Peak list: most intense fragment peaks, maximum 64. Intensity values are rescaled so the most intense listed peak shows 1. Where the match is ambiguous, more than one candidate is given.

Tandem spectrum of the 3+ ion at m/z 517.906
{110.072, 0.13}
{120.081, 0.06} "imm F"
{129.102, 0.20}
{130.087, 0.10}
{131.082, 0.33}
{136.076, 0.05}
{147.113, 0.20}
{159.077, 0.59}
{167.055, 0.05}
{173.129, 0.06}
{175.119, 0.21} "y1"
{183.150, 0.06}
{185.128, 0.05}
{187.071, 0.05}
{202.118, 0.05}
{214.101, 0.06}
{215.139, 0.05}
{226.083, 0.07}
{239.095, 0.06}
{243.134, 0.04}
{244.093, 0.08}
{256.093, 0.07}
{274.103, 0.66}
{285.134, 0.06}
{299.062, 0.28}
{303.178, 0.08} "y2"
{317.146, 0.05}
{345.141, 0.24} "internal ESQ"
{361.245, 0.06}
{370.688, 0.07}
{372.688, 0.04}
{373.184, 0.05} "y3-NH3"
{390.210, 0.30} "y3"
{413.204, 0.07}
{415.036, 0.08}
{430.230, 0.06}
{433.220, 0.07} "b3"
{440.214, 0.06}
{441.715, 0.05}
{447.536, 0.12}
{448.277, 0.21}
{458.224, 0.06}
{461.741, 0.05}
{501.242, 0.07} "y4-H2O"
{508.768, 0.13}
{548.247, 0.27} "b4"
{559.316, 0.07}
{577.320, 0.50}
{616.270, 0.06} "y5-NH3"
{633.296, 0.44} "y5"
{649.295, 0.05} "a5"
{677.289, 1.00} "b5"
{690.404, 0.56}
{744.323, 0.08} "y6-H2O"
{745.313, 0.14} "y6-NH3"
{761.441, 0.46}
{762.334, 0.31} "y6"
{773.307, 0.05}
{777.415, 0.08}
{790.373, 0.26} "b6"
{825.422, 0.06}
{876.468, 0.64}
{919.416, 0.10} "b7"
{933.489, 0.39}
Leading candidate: RFEDEIENESQR
How sure: 99%
Molecular formula: C63H98N20O26
Calculated monoisotopic mass: 1550.6961 Da
Intensity explained: 34%
Bonds covered: 8 of 11
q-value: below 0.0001
Protein match: Structural maintenance of chromosomes protein (SMC1, Q9VCD8)
Residues: 372-383
Organism: Drosophila melanogaster
Observed mass: 1550.696 Da
Order not shown by the fragments: R1-E3, N8-E9

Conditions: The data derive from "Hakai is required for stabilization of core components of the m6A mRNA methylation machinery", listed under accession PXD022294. The sample originates from Drosophila melanogaster. Sample details: strain: S2R+; material: cells; genotype: control knockdown (lacZ dsRNA). Protease used: trypsin. Mass spectrometer Q Exactive Plus, fragmentation HCD.